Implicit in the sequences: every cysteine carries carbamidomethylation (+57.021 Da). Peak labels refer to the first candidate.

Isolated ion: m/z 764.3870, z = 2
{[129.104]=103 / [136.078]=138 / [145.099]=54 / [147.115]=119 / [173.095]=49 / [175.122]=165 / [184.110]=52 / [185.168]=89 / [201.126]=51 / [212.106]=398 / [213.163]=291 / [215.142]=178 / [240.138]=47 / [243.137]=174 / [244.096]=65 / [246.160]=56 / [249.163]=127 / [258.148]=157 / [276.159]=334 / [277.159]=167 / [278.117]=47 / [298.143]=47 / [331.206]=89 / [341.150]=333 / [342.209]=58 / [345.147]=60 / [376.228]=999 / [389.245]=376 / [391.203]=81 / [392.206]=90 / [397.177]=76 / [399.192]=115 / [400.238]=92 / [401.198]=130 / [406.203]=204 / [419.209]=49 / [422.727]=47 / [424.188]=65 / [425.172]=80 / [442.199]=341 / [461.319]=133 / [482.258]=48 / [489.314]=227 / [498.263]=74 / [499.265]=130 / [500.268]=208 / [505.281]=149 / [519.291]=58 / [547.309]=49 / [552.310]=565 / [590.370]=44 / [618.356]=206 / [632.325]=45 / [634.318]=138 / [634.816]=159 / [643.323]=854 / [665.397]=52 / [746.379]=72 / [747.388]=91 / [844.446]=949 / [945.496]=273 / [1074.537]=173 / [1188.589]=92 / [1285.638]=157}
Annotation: 175.12 (y1); 215.14 (a2); 243.14 (b2); 298.14 (int. PEA); 341.15 (int. EPN); 345.15 (int. NET); 399.19 (int. TPEA); 422.73 (y7 2+); 442.20 (int. PNET); 547.31 (y4); 634.32 (y11-H2O 2+); 634.82 (y11-H2O 2+ isotope); 643.32 (y11 2+); 747.39 (y6); 844.45 (y7); 945.50 (y8); 1074.54 (y9); 1188.59 (y10); 1285.64 (y11)
Candidate: LEPNETPEACVLR
Estimated probability: 0.99
Close rivals: -
Monoisotopic mass: 1526.7399 Da
Precursor error: +12.8 ppm
Explained intensity: 39%
Protein: 8-oxo-dGTP diphosphatase (BTBSAS_10069, A0A1D2LEI1)
Position in protein: 36-48
Protein's organism: Brochothrix thermosphacta

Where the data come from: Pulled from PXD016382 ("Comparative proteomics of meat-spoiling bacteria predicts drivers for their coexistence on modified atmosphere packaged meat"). Cleaved with trypsin. Setup: Q Exactive HF-X, HCD.